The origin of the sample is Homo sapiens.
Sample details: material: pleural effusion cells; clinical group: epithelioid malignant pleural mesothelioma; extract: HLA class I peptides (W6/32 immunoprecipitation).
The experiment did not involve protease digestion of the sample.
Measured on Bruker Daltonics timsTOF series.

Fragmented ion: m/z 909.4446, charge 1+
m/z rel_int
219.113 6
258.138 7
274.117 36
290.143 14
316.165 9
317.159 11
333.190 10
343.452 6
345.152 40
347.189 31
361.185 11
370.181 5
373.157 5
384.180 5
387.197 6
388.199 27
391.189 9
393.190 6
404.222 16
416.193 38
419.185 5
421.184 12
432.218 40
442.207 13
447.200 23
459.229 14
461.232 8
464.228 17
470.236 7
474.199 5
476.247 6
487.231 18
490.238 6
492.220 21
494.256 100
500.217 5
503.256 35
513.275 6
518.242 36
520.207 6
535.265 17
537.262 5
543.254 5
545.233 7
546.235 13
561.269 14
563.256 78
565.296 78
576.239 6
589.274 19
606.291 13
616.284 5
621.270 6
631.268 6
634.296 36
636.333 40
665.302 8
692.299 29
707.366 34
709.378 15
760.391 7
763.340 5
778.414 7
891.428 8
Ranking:
1) MAAAAFAEK (prob. 0.99)
Theoretical neutral mass: 908.4426 Da | Intensity explained: 57% | Cleavages seen: 8 of 8 | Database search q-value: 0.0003 | Organism: Homo sapiens
Annotation: 219.11 internal AF; 258.14 y2-18; 274.12 b3; 290.14 internal AAF; 317.16 a4; 345.15 b4; 347.19 y3; 361.19 internal AAAF; 388.20 a5; 416.19 b5; 419.19 internal AFAE; 476.25 y4-18; 494.26 y4; 535.27 a6; 563.26 b6; 565.30 y5; 616.28 b7-18; 634.30 b7; 636.33 y6; 707.37 y7; 760.39 y8-18; 763.34 b8; 778.41 y8; 891.43 precursor-18